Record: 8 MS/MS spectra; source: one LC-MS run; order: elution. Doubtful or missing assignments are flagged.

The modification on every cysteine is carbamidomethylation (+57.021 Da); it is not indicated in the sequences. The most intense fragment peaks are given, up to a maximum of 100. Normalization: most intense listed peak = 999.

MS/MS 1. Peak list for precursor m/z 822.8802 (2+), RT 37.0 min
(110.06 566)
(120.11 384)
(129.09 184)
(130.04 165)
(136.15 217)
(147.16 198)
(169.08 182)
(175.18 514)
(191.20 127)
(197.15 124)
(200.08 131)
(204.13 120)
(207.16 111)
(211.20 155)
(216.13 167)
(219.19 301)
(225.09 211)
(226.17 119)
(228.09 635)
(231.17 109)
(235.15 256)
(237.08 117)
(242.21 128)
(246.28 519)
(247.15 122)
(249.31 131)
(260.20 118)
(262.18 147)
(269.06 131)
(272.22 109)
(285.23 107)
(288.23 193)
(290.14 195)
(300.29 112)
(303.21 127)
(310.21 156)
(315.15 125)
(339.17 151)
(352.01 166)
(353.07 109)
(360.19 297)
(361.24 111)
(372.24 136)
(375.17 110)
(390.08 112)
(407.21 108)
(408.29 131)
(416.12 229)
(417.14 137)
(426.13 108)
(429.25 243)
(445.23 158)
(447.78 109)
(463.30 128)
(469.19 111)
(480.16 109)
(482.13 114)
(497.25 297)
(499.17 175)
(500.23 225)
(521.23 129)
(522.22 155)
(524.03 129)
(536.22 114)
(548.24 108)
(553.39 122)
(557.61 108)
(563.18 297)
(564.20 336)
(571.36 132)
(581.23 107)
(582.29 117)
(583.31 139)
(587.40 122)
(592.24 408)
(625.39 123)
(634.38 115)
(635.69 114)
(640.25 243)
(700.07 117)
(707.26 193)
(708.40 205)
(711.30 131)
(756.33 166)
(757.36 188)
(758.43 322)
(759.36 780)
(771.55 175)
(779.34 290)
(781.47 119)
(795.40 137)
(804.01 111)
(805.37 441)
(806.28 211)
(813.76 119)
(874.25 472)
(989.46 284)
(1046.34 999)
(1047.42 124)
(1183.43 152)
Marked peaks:
110.06 → Imm-H
120.11 → Imm-F
136.15 → Imm-Y
175.18 → y1
200.08 → a2
228.09 → b2
303.21 → y2
360.19 → y3
375.17 → b3
445.23 → b4-NH3
480.16 → y4-NH3
497.25 → y4
581.23 → b5-H2O
582.29 → b5-NH3
592.24 → y10²⁺
640.25 → y5
711.30 → y6
813.76 → p-H2O²⁺
874.25 → y7
989.46 → y8
1046.34 → y9
1047.42 → y9 13C
1183.43 → y10
First choice: LNFSHGDYAE[+14.0157]HGQR (fairly high)
Monoisotopic mass: 1643.7441 Da; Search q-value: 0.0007

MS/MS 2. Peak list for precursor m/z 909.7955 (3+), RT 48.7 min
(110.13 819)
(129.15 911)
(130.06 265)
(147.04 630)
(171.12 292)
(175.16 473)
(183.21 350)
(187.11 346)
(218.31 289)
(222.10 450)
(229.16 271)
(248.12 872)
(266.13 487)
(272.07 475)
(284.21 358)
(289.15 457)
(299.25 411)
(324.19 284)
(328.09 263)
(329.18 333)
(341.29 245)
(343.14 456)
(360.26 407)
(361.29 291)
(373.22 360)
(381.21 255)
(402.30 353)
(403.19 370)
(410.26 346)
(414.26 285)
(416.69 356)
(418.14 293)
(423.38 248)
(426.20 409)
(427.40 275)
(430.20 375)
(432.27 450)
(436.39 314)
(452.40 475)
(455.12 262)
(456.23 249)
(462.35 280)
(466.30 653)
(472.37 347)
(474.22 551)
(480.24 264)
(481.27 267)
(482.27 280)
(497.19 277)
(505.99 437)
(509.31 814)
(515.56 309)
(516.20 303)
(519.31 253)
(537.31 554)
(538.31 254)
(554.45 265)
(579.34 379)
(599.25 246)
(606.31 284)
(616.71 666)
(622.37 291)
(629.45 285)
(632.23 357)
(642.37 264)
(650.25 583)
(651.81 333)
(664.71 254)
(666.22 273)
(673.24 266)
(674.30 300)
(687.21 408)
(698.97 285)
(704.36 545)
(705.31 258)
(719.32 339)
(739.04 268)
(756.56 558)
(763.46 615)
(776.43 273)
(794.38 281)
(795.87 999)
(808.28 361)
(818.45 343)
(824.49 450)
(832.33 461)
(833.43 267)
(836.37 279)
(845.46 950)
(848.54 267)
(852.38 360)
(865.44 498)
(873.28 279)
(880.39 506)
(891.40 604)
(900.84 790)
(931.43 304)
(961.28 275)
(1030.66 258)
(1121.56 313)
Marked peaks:
110.13 → Imm-H
147.04 → y1
248.12 → y2
266.13 → b2
360.26 → b6²⁺
381.21 → b3
414.26 → y4-H2O
416.69 → b7²⁺
432.27 → y4
466.30 → b8²⁺
481.27 → a4 or y9²⁺
509.31 → b4
606.31 → b5
674.30 → b13²⁺
704.36 → y7
705.31 → y7 13C
719.32 → y13²⁺ or b6
794.38 → b15-H2O²⁺
833.43 → y8
1030.66 → b9
1121.56 → y10
First choice: HKDKPIIVVDGSGMQCQESANALTK isolated at M+1 (high)
Monoisotopic mass: 2725.3527 Da; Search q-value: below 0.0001

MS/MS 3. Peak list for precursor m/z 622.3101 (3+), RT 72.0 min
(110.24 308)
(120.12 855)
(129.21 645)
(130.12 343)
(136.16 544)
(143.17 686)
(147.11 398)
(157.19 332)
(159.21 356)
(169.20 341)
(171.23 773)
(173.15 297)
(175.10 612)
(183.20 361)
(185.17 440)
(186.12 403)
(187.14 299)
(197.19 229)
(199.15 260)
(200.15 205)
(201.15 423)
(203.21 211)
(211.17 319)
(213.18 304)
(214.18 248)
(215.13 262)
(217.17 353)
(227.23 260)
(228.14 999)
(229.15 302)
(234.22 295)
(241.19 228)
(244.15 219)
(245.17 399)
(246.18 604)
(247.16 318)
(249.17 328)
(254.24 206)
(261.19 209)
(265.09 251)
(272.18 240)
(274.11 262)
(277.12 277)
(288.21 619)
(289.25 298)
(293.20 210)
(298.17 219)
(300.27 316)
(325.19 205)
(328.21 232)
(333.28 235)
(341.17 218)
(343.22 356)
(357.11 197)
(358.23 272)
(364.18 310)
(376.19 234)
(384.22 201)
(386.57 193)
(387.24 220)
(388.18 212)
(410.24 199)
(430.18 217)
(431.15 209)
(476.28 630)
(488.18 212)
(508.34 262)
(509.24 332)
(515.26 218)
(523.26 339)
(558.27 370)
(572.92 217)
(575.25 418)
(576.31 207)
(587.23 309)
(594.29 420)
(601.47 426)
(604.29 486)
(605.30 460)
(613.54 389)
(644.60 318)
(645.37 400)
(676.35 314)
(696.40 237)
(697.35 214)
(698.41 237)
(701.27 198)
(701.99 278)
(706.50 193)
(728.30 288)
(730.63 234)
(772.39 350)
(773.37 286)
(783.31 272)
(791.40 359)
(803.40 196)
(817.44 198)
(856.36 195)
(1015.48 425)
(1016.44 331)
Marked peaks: none made
First choice: not identified

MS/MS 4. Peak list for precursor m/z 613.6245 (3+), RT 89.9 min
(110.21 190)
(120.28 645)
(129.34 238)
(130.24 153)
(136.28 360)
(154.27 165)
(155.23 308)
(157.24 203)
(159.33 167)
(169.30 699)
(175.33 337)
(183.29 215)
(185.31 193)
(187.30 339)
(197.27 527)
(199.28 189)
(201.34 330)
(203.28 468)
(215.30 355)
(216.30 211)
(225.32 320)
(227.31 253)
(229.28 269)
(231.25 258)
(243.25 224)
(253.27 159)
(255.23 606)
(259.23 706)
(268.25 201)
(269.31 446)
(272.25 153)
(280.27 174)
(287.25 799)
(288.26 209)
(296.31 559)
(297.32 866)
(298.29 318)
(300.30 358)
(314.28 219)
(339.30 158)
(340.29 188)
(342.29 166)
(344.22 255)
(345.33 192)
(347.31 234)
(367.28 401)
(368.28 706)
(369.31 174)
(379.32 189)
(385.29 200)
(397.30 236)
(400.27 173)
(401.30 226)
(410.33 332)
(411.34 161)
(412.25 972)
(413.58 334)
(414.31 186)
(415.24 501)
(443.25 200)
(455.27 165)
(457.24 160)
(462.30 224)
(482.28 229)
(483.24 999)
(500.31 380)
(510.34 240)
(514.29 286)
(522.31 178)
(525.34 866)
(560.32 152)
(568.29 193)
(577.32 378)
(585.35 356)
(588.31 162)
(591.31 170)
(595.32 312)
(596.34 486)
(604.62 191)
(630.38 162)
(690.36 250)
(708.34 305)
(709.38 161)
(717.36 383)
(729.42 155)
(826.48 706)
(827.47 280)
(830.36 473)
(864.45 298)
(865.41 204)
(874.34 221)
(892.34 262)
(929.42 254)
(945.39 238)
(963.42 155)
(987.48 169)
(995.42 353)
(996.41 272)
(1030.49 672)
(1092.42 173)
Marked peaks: none made
First choice: no reliable match

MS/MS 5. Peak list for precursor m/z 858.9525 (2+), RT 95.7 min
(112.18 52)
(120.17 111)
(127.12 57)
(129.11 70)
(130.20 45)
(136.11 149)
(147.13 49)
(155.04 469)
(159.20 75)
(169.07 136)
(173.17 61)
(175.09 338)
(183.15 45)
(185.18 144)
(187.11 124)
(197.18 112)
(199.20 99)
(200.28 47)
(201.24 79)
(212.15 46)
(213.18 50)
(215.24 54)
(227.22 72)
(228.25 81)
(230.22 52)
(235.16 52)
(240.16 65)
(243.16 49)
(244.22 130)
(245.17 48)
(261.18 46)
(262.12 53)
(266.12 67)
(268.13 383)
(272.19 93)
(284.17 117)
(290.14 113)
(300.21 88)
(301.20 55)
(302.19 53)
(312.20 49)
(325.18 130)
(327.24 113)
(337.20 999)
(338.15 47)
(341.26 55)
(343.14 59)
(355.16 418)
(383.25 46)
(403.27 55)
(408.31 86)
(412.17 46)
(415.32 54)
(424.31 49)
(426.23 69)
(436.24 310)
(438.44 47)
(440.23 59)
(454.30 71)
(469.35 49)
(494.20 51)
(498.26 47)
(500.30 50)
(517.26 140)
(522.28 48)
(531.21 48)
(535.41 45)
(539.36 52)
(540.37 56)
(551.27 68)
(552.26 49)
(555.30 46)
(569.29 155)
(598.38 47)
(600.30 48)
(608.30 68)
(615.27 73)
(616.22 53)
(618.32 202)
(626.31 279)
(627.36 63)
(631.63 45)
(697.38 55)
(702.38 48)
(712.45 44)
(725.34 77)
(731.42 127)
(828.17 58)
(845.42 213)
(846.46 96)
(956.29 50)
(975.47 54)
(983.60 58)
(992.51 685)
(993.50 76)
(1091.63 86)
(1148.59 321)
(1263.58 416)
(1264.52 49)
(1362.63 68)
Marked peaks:
120.17 → Imm-F
127.12 → a2
155.04 → b2
175.09 → y1
240.16 → a3
268.13 → b3
272.19 → y2-H2O
290.14 → y2
327.24 → a4
337.20 → b4-H2O
355.16 → b4
403.27 → y3
426.23 → a5
436.24 → b5-H2O
454.30 → b5
500.30 → y4-NH3
517.26 → y4
551.27 → b6-H2O
569.29 → b6
598.38 → a7
600.30 → y5-H2O
608.30 → b7-H2O
618.32 → y5
626.31 → b7
627.36 → b7 13C
697.38 → a8
725.34 → b8
731.42 → y6
845.42 → y7
846.46 → y7 13C
975.47 → y8-NH3
992.51 → y8
993.50 → y8 13C
1091.63 → y9
1148.59 → y10
1263.58 → y11
1264.52 → y11 13C
1362.63 → y12
First choice: [+26.0157]-AGLSVDGVFNLTNIDR (fairly high)
Monoisotopic mass: 1715.8842 Da; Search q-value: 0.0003

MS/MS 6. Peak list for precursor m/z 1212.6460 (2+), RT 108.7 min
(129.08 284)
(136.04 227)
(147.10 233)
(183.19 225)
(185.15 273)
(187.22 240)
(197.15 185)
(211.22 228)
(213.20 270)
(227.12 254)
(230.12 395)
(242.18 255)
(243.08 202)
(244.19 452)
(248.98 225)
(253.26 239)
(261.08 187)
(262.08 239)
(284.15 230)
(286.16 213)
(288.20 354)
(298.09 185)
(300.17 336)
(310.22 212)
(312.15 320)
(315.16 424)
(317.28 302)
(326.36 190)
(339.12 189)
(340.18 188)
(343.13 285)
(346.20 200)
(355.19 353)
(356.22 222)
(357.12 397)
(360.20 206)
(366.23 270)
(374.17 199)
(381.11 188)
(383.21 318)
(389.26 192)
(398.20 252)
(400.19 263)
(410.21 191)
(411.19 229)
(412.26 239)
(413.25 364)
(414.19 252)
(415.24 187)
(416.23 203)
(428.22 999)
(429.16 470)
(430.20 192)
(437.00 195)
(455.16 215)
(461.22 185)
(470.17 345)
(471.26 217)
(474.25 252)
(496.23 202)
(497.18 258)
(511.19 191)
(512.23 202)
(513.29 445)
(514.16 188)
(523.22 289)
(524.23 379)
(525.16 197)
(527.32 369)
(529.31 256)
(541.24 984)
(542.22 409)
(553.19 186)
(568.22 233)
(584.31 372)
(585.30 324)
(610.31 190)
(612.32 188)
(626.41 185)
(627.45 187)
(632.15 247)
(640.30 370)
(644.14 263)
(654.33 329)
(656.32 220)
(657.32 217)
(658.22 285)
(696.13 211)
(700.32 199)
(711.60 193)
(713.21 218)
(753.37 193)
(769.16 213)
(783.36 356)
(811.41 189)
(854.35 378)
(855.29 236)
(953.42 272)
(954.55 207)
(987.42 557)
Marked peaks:
129.08 → y1-H2O
147.10 → y1
185.15 → b2
286.16 → y3-NH3
300.17 → b3
400.19 → a4
410.21 → b4-H2O
411.19 → b4-NH3
428.22 → b4
513.29 → a5
523.22 → b5-H2O
524.23 → b5-NH3
527.32 → y5
541.24 → b5
542.22 → b5 13C
584.31 → y6
626.41 → a6
654.33 → b6
753.37 → b7
783.36 → y8
854.35 → y9
855.29 → y9 13C
953.42 → y10
954.55 → y10 13C
First choice: IADQLIVGGGIAN[+0.9840]TFVAAQGHSVGK (medium); or IADQLIVGGGIANTFVAAQGHSVGK isolated at M+1 (very low); or IADQLIVGGGIANTFVAAQ[+0.9840]GHSVGK (very low)

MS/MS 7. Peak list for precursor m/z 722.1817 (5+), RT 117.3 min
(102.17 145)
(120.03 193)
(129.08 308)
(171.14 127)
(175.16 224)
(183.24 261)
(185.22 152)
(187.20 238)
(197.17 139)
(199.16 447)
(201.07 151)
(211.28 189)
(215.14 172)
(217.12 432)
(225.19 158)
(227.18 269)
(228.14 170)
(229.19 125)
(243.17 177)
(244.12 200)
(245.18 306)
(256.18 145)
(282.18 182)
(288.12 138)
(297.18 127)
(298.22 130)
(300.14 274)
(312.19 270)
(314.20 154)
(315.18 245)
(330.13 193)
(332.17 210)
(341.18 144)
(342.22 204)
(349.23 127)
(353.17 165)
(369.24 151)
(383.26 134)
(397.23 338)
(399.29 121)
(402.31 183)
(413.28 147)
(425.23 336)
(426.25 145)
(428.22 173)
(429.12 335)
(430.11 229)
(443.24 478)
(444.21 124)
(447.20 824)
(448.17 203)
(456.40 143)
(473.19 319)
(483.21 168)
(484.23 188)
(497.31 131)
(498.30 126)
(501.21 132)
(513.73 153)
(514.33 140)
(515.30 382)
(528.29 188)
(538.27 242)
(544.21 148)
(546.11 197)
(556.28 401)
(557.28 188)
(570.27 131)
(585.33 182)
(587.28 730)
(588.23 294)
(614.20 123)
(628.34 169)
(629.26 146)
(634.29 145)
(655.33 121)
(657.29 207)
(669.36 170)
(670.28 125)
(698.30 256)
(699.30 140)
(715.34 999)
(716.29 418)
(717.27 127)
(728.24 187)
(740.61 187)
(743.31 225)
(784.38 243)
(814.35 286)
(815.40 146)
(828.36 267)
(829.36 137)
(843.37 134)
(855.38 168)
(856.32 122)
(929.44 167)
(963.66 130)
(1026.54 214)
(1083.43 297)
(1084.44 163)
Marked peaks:
120.03 → Imm-F
175.16 → y1
199.16 → a2
227.18 → b2
288.12 → y2
314.20 → a3
342.22 → b3
402.31 → y3
425.23 → b4-H2O
443.24 → b4
444.21 → b4 13C
473.19 → y4
528.29 → a5
538.27 → b5-H2O
556.28 → b5
557.28 → b5 13C
570.27 → y5-NH3
587.28 → y5
588.23 → y5 13C
669.36 → b6
698.30 → y6-NH3
699.30 → y6-NH3 13C
715.34 → y6
716.29 → y6 13C
784.38 → b7
828.36 → y7
829.36 → y7 13C
855.38 → b8
929.44 → y8
963.66 → y18²⁺
1026.54 → y9
First choice: IIDTLIDAGADALELGVPFSDPLADGPTIQNANLR isolated at M+1 (high)
Monoisotopic mass: 3604.8625 Da; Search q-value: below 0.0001

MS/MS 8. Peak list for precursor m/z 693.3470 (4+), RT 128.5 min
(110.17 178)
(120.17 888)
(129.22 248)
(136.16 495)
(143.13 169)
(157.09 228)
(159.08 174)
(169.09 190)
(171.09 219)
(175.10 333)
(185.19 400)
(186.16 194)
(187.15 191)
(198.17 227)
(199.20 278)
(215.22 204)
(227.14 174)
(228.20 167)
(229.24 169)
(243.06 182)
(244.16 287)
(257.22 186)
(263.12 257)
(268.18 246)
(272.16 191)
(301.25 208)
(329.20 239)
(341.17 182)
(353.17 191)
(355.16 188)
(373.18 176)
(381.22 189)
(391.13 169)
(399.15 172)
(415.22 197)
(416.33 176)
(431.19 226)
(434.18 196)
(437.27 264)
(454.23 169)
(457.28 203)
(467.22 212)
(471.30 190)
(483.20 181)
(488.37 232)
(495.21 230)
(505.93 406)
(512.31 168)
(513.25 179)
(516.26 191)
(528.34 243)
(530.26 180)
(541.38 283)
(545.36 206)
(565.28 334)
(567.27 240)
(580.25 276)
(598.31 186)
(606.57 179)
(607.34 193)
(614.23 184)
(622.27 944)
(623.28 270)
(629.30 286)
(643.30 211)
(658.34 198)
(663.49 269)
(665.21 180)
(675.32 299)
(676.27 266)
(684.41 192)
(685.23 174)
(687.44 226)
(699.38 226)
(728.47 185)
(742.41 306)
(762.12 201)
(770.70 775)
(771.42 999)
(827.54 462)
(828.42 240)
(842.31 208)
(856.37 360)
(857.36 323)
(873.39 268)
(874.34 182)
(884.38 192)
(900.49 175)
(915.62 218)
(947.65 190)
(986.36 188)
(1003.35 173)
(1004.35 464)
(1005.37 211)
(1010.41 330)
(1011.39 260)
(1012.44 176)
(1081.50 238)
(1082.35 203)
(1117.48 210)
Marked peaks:
110.17 → Imm-H
120.17 → Imm-F
157.09 → y1-H2O
175.10 → y1
243.06 → b2
399.15 → y4-NH3
467.22 → b4
505.93 → y9²⁺
513.25 → y5-NH3
530.26 → y5
541.38 → y10²⁺
614.23 → b5
643.30 → y6
663.49 → y12²⁺
742.41 → y14²⁺
770.70 → y15²⁺
827.54 → y16²⁺
856.37 → y8-NH3
873.39 → y8
874.34 → y8 13C
986.36 → b9-H2O or y19²⁺
1004.35 → b9
1005.37 → b9 13C
1010.41 → y9
1011.39 → y9 13C
1081.50 → y10
1082.35 → y10 13C
1117.48 → b10
First choice: ELSHFAN[+0.9840]GFLIGSALMAHDDLNAAVR (fairly high)
Monoisotopic mass: 2769.3544 Da

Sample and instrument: Sample species: Salmonella phage SPN3US. Sample details: material: cells; medium: M9CA medium with glucose. Digestion protease: trypsin. The mass spectrometer was Orbitrap Fusion Lumos. MS2 resolution: low (0.5 m/z tolerance).